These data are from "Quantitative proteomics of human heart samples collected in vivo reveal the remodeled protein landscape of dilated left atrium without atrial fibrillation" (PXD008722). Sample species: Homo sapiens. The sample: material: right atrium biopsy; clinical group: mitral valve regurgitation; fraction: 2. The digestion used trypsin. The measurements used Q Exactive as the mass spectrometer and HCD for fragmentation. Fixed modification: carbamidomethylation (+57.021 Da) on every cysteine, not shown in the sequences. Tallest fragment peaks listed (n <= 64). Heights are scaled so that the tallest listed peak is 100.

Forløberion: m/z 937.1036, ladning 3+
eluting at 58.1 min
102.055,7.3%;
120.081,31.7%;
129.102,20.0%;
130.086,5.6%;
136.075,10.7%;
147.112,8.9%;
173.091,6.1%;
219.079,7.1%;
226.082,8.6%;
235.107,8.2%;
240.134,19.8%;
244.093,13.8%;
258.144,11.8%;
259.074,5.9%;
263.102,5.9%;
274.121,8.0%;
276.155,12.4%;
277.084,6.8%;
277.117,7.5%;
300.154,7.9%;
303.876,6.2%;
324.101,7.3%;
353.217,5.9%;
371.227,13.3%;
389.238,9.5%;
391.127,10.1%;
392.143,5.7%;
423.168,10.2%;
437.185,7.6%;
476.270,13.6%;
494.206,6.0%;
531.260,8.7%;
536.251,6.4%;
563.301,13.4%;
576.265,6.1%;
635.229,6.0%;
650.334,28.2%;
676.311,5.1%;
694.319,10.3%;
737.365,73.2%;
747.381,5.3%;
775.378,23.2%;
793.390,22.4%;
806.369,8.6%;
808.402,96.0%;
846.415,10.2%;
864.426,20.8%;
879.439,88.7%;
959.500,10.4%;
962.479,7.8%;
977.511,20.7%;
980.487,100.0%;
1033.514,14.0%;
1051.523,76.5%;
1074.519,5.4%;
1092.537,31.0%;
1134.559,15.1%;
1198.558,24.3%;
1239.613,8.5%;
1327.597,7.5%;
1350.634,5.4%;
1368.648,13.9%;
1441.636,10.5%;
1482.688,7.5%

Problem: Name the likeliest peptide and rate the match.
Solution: EKLCYVALDFENEM(+15.99)ATAASSSSLEK
Match confidence: 0.99
Next best: none

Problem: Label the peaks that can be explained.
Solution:
| m/z | ion |
|---|---|
| 147.112 | y1 |
| 276.155 | y2 |
| 389.238 | y3 |
| 476.270 | y4 |
| 563.301 | y5 |
| 650.334 | y6 |
| 737.365 | y7 |
| 808.402 | y8 |
| 879.439 | y9 |
| 980.487 | y10 |
| 1051.523 | y11 |
| 1198.558 | y12 |
| 1327.597 | y13 |
| 1441.636 | y14 |
| 258.144 | b2 |
| 371.227 | b3 |
| 531.260 | b4 |
| 694.319 | b5 |
| 793.390 | b6 |
| 864.426 | b7 |
| 977.511 | b8 |
| 1092.537 | b9 |
| 1239.613 | b10 |
| 1368.648 | b11 |
| 1482.688 | b12 |
| 806.369 | b13++ |
| 129.102 | y1-H2O |
| 130.086 | y1-NH3 |
| 962.479 | y10-H2O |
| 1033.514 | y11-H2O |
| 1134.559 | y12-CH4SO |
| 240.134 | b2-H2O |
| 353.217 | b3-H2O |
| 676.311 | b5-H2O |
| 775.378 | b6-H2O |
| 846.415 | b7-H2O |
| 959.500 | b8-H2O |
| 1074.519 | b9-H2O |
| 1350.634 | b11-H2O |
| 102.055 | a1 |
| 173.091 | int. AT |
| 219.079 | int. M(+15.99)A |
| 226.082 | int. EN-H2O |
| 235.107 | int. DF-CO |
| 244.093 | int. EN |
| 259.074 | int. EM(+15.99)-H2O |
| 263.102 | int. DF |
| 274.121 | int. LC |
| 277.084 | int. EM(+15.99) |
| 277.117 | int. FE |
| 300.154 | int. ALD |
| 324.101 | int. CY |
| 391.127 | int. NEM(+15.99) |
| 392.143 | int. DFE |
| 423.168 | int. CYV |
| 437.185 | int. LCY |
| 494.206 | int. CYVA |
| 536.251 | int. LCYV |
| 120.081 | imm(F) |
| 136.075 | imm(Y) |

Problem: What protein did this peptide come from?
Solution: Actin, alpha skeletal muscle (ACTA1, P68133), residues 216 to 240 (shared; other genes: 3).

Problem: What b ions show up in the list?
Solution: b2, b3, b4, b5, b6, b7, b8, b9, b10, b11, b12 and b13.

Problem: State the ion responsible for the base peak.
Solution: The annotation at m/z 980.487 is y10, which stands for the last 10 residues (TAASSSSLEK), charge 1+.

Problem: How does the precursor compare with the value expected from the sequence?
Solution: The calculated m/z is 937.1017, so the error is +2.0 ppm.